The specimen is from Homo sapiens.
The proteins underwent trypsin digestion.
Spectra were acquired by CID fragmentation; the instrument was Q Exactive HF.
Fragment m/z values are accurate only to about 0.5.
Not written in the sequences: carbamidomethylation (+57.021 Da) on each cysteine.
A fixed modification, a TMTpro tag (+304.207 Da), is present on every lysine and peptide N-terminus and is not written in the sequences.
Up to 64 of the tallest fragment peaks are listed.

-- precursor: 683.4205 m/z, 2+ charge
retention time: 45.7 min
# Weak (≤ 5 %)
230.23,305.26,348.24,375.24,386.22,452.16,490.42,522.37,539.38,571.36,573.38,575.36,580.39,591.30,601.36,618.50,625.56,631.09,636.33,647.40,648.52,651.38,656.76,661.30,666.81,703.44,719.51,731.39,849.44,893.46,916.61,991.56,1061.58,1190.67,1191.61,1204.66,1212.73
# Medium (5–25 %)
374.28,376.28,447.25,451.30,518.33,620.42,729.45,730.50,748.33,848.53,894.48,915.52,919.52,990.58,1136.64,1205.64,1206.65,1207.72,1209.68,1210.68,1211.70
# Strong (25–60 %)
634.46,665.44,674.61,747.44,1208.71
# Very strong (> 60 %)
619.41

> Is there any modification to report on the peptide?
No, none to report.

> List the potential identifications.
AAATQPAK
Certainty: confident

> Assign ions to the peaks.
619.41	y3 or b4
747.44	y4
674.61	parent-H2O 2+
451.30	y1
376.28	b1
518.33	b3
990.58	y7
848.53	y5
729.45	b5-H2O
447.25	b2
919.52	y6
915.52	b7
748.33	y4 isotope
374.28	y4 2+
348.24	a1
719.51	a5
522.37	y2
991.56	y7 isotope
849.44	y5 isotope
916.61	b7 isotope
490.42	a3
452.16	y1 isotope